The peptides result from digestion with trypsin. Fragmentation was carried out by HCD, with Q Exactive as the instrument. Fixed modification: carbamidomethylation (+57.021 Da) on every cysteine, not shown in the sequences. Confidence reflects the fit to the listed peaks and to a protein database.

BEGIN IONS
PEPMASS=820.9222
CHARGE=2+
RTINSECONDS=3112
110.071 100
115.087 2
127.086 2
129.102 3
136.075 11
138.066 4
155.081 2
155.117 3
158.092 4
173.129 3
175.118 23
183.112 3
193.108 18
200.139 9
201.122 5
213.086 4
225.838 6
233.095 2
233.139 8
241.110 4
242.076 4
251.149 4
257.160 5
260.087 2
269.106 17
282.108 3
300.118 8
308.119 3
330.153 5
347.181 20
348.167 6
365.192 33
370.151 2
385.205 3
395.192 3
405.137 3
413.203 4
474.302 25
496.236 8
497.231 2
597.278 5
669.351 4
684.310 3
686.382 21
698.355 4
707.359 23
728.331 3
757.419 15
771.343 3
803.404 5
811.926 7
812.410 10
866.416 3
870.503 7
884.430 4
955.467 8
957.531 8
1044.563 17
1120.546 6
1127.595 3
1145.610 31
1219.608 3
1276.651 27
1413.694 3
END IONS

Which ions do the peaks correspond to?
175.118: y1; 474.302: y4; 686.382: y6; 757.419: y7; 870.503: y8; 957.531: y9; 1044.563: y10; 1145.610: y11; 1276.651: y12; 707.359: y13²⁺; 365.192: b3; 496.236: b4; 597.278: b5; 684.310: b6; 771.343: b7; 884.430: b8; 955.467: b9; 158.092: y1-NH3; 257.160: y2-NH3; 669.351: y6-NH3; 1127.595: y11-H2O; 698.355: y13-H2O²⁺; 347.181: b3-H2O; 348.167: b3-NH3; 866.416: b8-H2O; 200.139: a2; 811.926: p-H2O²⁺; 812.410: p-NH3²⁺; 173.129: int. SL-CO; 183.112: int. SL-H2O; 201.122: int. SL; 213.086: int. PD; 233.095: int. MT; 241.110: int. HM-CO; 251.149: int. LH; 269.106: int. HM; 282.108: int. PDS-H2O; 300.118: int. PDS; 370.151: int. HMT; 413.203: int. PDSL; 110.071: immonium H

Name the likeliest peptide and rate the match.
NLHMTSSLAPDSLVR
Estimated confidence: very strong

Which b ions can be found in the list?
b3, b4, b5, b6, b7, b8 and b9.

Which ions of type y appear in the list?
y1, y4, y6, y7, y8, y9, y10, y11, y12 and y13.

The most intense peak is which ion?
At m/z 110.071: immonium H, corresponding to the immonium ion of histidine.